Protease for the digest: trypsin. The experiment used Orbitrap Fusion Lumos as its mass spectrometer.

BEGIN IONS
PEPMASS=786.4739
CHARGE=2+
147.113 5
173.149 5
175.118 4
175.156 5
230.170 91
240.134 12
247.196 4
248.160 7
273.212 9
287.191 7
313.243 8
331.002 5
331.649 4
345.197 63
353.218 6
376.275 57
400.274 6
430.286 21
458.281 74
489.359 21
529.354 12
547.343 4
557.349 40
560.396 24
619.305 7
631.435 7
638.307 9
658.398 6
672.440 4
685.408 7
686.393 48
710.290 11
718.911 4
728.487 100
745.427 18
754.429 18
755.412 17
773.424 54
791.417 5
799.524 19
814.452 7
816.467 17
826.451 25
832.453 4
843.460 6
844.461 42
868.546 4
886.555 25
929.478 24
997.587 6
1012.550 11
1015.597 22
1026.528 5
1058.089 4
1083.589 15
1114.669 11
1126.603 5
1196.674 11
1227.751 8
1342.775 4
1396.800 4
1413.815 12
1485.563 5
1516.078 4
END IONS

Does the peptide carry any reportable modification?
Yes, record a TMT 6/10/11-plex tag on the N-terminus and a TMT 6/10/11-plex tag on K11.

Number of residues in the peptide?
Peptide length = 11 residues.

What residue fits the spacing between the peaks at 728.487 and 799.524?
The peaks are 71.037 apart, matching alanine (A) with residue mass 71.037.

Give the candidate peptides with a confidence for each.
[+229.1629]-DLVESAPAALK[+229.1629]
Chance of being right: 0.99

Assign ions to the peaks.
y1 at 376.28, y2 at 489.36, y3 at 560.40, y4 at 631.44, y5 at 728.49, y6 at 799.52, y7 at 886.56, y8 at 1015.60, y9 at 1114.67, y10 at 1227.75, b1 at 345.20, b2 at 458.28, b3 at 557.35, b4 at 686.39, b5 at 773.42, b6 at 844.46, b8 at 1012.55, b9 at 1083.59, b10 at 1196.67, y7-18 at 868.55, y8-18 at 997.59, b5-18 at 755.41, b6-18 at 826.45, a2 at 430.29, a3 at 529.35, a4 at 658.40, a5 at 745.43, a6 at 816.47, APA internal at 240.13, PAAL internal at 353.22, tag ion at 230.17

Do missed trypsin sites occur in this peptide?
No missed sites.

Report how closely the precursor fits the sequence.
We calculate m/z 786.4741, so the error is -0.2 ppm.

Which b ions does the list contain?
b1, b2, b3, b4, b5, b6, b8, b9 and b10.